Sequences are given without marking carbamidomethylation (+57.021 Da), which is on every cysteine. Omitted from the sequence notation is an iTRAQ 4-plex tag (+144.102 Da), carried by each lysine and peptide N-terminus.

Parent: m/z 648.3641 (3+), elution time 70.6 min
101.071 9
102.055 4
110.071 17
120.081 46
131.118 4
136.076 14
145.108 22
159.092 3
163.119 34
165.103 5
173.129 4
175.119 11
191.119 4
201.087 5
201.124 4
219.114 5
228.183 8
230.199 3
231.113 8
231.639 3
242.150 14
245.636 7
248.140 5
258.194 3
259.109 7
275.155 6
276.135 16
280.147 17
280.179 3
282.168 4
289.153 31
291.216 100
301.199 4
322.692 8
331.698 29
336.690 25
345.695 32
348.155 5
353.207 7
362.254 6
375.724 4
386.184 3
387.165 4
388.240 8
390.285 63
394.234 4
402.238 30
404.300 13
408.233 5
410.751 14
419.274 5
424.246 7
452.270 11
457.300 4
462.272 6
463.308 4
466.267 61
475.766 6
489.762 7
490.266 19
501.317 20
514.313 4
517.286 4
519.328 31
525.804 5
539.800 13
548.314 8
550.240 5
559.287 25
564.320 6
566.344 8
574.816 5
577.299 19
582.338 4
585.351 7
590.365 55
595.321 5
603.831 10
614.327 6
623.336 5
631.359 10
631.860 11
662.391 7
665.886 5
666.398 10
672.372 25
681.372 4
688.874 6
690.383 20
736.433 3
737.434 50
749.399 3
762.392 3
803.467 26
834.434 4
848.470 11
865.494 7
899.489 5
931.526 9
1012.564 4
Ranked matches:
#1 HAHSILQFQFAEVK - 99%
Modifications: only the fixed ones | Chemical formula: C85[13C]6H139N23[15N]2O22 | Calculated monoisotopic mass: 1942.0669 Da | Precursor error: +1.9 ppm | Intensity explained: 71% | Bond coverage: 13 of 13 | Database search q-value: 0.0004
Fragment matches:
101.07: imm(Q)
102.06: imm(E)
110.07: imm(H)
120.08: imm(F)
145.11: whole tag
173.13: internal SI-CO
191.12: internal FA-CO
201.09: internal AE
201.12: internal SI
219.11: internal FA
242.15: internal LQ
245.64: b3^2
248.14: internal QF-CO
276.14: internal QF
280.15: b4-H2O^2
282.17: b1
289.15: b4^2
291.22: y1
336.69: b5-H2O^2
345.70: b5^2
348.16: internal FAE
353.21: b2
390.29: y2
402.24: b6^2
424.25: y6-H2O^2
462.27: a3
466.27: b7^2
490.27: b3
501.32: y3-H2O
517.29: internal LQFQ
519.33: y3
539.80: b8^2
559.29: b4-H2O
577.30: b4
590.37: y4
595.32: b9-NH3^2
603.83: b9^2
662.39: a5
672.37: b5-H2O
690.38: b5
737.43: y5
803.47: b6
848.47: y6-NH3
865.49: y6
931.53: b7
1012.56: y7

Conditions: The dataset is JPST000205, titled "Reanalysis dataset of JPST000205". Species sampled: Homo sapiens. Experimental condition: strain: HCT116; material: cells; health: colorectal cancer; itraq mix: metastatic clone (116, 117) vs non-metastatic parent clone (114, 115). Proteins were digested with trypsin. Analysis was carried out on LTQ Orbitrap Velos.